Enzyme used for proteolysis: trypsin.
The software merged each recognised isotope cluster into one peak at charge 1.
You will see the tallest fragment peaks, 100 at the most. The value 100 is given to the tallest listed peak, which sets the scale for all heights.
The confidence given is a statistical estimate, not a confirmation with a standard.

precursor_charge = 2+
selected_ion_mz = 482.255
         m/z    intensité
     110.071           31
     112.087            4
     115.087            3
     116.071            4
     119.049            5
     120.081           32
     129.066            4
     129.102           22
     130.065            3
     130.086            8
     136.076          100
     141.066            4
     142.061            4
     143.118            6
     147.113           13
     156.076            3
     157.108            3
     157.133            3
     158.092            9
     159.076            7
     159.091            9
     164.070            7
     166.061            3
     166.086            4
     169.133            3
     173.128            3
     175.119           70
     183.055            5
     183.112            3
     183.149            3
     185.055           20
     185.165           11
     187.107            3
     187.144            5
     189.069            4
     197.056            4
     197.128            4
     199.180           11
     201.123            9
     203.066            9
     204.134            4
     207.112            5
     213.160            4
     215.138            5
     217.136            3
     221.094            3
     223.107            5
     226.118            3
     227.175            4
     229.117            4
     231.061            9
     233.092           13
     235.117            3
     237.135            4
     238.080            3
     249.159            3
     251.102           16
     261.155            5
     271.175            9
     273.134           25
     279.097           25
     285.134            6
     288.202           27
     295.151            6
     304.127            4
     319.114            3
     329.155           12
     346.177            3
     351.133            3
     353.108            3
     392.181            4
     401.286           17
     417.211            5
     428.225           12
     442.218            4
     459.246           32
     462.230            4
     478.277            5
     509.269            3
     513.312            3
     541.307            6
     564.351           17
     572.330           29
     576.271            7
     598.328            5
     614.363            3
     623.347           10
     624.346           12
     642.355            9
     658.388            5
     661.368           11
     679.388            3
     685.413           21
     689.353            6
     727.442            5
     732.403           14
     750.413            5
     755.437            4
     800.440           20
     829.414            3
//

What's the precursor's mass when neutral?
The neutral mass is 962.495 Da, from (m/z − 1.00728) × 2.

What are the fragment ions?
175.119 -> y1 +R, 459.246 -> y3 +FH, 572.330 -> y4 +L, 685.413 -> y5 +L, 800.440 -> y6 +D, 279.097 -> b2 +YD, 392.181 -> b3 +L, 157.108 -> y1-H2O, 158.092 -> y1-NH3, 295.151 -> y2-NH3, 442.218 -> y3-NH3, 251.102 -> a2, 199.180 -> int LL-CO, 201.123 -> int DL-CO, 227.175 -> int LL, 229.117 -> int DL, 285.134 -> int FH, 110.071 -> immonium H, 112.087 -> immonium R-NH3, 120.081 -> immonium F, 136.076 -> immonium Y

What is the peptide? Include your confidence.
YDLLFHR
Assignment confidence: 0.98

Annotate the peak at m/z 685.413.
m/z 685.413 = y5; the last 5 residues (LLFHR), charge 1+.

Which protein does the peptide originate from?
SFRICE_017517 (SFRICE_017517, A0A2H1X1Y9, Spodoptera frugiperda), residues 202 to 208; the same sequence is also encoded elsewhere (other genes: 1).

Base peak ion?
That's immonium Y at m/z 136.076, in other words the immonium ion of tyrosine.